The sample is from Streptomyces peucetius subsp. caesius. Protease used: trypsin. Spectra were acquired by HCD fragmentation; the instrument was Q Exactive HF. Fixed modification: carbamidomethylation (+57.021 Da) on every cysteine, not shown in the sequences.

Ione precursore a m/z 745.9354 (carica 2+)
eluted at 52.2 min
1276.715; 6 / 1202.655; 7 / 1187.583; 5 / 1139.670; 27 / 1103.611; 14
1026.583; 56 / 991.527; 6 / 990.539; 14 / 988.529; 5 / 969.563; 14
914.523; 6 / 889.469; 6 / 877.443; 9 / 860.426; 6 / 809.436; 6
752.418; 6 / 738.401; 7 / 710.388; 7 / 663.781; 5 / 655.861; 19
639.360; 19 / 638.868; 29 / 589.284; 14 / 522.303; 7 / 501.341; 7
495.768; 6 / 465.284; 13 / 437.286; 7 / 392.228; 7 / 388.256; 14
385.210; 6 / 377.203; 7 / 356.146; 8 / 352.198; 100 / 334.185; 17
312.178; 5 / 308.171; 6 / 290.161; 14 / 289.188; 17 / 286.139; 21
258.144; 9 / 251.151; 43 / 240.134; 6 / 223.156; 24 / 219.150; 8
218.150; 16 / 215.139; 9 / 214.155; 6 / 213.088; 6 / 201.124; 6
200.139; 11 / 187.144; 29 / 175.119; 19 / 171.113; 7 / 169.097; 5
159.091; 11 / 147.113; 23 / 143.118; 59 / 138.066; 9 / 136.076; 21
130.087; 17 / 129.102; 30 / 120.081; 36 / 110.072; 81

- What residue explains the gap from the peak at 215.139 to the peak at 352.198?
  A residue mass of 137.059, that of histidine (H), matches the observed gap of 137.059.

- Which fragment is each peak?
  y1 +K	147.113
y2 +A	218.150
y3 +A	289.188
y4 +V	388.256
y5 +L	501.341
y9	969.563
y10 +G	1026.583
y11 +L	1139.670
y12^2 +H	638.868
b2 +TL	215.139
b3 +H	352.198
b4 +L	465.284
b5 +G	522.303
b8 +PEE	877.443
b9^2 +L	495.768
b10 +L	1103.611
y1-H2O	129.102
y1-NH3	130.087
y2-H2O	200.139
y2-NH3	201.124
b3-H2O	334.185
a2	187.144
a4	437.286
internal LG-CO	143.118
internal LG	171.113
internal LH-CO	223.156
internal LH	251.151
internal HLG	308.171
internal PEE	356.146
immonium H	110.072

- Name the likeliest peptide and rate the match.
  TLHLGPEELLVAAK
Assignment confidence: secure

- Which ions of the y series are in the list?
  y1, y2, y3, y4, y5, y9, y10, y11 and y12.

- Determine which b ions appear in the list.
  b2, b3, b4, b5, b8, b9 and b10.

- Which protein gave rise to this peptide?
  Cation diffusion facilitator family transporter (OGH68_13760, A0ABY6I619), residues 248 to 261.